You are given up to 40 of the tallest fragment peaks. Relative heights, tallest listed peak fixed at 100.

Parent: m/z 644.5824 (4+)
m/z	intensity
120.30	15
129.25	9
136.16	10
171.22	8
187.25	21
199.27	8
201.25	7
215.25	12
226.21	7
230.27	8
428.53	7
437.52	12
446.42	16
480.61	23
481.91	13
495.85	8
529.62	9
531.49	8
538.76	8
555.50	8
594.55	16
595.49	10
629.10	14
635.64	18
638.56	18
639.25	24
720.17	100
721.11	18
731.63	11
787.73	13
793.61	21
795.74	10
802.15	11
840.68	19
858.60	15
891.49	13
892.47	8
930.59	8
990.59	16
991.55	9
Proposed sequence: TLNRGDSM[+15.9949]VFPQGLLHFQLNSGK [very likely, 90%]
Modified residues: oxidation on M8 | Formula: C113H179N33O34S | Precursor error: -0.3 ppm | Explained intensity: 49% | Cleavages seen: 5 of 22 | Residues whose order the peaks leave open: T1-L2, N3-M8, P11-L15, H16-K23
Assignments:
- 120.30: Imm-F
- 129.25: y1-H2O
- 187.25: a2 or y2-NH3
- 215.25: b2
- 446.42: b8++
- 480.61: y13+++
- 495.85: b9++
- 529.62: y14+++
- 720.17: y13++
- 793.61: y7 or y14++
- 891.49: b8
- 892.47: b8 isotope
- 930.59: y8
- 990.59: b9
- 991.55: b9 isotope

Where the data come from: The sample material stems from Arabidopsis thaliana. The sample: material: seedlings; time: 10 days old. Proteolysis: trypsin. MS/MS acquired on Orbitrap Fusion. The fragment scans are low resolution (about ±0.5 m/z).